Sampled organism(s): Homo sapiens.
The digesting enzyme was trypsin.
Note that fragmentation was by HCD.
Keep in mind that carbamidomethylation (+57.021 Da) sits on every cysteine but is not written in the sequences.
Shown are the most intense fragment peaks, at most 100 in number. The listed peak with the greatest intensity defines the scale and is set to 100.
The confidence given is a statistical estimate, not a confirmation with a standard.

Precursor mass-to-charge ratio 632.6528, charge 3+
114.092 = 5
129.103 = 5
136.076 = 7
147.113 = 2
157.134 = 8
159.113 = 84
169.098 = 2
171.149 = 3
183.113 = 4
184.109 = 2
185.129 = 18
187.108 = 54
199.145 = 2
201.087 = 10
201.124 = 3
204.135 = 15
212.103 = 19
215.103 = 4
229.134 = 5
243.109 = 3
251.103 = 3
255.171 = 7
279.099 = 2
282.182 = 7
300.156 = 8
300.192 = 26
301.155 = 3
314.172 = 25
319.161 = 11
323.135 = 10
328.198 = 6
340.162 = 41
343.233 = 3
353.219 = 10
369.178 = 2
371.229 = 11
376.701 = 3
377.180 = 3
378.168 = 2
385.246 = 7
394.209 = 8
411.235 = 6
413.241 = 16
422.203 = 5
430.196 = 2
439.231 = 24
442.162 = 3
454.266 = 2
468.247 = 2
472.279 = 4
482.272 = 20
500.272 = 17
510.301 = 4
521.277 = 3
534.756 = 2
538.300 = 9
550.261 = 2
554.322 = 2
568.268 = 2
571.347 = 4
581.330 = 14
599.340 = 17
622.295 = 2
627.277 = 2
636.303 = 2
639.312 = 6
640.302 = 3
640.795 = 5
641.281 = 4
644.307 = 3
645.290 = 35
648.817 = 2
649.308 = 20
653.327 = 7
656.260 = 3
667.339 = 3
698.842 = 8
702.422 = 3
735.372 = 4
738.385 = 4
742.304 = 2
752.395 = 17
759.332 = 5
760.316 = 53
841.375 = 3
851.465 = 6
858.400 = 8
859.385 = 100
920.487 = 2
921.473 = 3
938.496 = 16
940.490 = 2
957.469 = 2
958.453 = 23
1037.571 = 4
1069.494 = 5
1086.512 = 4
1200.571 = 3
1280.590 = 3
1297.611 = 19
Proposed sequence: SVLAEVPNQVVDYYN(+0.98)GK [confident]
Calculated monoisotopic mass: 1894.9313 Da | Precursor error: +2.8 ppm | Share of listed intensity explained: 81% | Bonds covered: 13 of 16 | Order not shown by the fragments: S1-V2, P7-N8
Peak assignments: 147.113 is y1; 204.135 is y2; 319.161 is y3; 645.290 is y5; 760.316 is y6; 859.385 is y7; 430.196 is y7^2+; 958.453 is y8; 1086.512 is y9; 1297.611 is y11; 649.308 is y11^2+; 698.842 is y12^2+; 187.108 is b2; 300.192 is b3; 371.229 is b4; 500.272 is b5; 599.340 is b6; 938.496 is b9; 1037.571 is b10; 129.103 is y1-H2O; 742.304 is y6-H2O; 841.375 is y7-H2O; 1069.494 is y9-NH3; 534.756 is y9-H2O^2+; 1280.590 is y11-NH3; 640.302 is y11-H2O^2+; 640.795 is y11-NH3^2+; 169.098 is b2-H2O; 282.182 is b3-H2O; 353.219 is b4-H2O; 581.330 is b6-H2O; 920.487 is b9-H2O; 921.473 is b9-NH3; 159.113 is a2; 343.233 is a4; 472.279 is a5; 571.347 is a6; 157.134 is internal LA-CO; 171.149 is internal VV-CO; 184.109 is internal PN-CO; 185.129 is internal LA; 199.145 is internal VV; 201.087 is internal AE; 212.103 is internal PN; 215.103 is internal VD; 243.109 is internal NQ; 251.103 is internal DY-CO; 279.099 is internal DY; 300.156 is internal AEV; 314.172 is internal LAE; 340.162 is internal PNQ; 378.168 is internal VDY; 413.241 is internal VLAE; 439.231 is internal VPNQ; 442.162 is internal DYY; 538.300 is internal PNQVV; 653.327 is internal PNQVVD; 136.076 is Y immonium